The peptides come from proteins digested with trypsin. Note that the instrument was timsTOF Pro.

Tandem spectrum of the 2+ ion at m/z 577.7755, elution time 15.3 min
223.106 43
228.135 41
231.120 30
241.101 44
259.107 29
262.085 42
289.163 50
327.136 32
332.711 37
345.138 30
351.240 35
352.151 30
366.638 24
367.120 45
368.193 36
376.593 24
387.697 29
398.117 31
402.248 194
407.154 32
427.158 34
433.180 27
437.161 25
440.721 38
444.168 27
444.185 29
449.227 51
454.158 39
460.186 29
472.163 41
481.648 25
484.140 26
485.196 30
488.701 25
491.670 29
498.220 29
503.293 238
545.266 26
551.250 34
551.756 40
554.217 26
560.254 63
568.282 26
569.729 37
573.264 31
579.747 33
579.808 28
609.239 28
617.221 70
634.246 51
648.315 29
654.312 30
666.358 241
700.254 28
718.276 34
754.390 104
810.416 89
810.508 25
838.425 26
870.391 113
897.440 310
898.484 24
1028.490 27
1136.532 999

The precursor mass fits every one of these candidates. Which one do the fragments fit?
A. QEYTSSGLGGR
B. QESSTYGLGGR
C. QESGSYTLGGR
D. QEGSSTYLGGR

Option: C; peptide: QESGSYTLGGR. Matched b and y ions per candidate: 4 for A, 6 for B, 8 for C and 5 for D.

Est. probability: 99%
Assignments: 897.440 = y9; 666.358 = y6; 503.293 = y5; 402.248 = y4; 810.416 = y8; 449.227 = y9²⁺; 634.246 = b6-H2O; 289.163 = y3; 472.163 = b5-NH3; 228.135 = int(LGG); 368.193 = y7-H2O²⁺; 327.136 = b3-H2O; 345.138 = b3; 352.151 = int(SYT)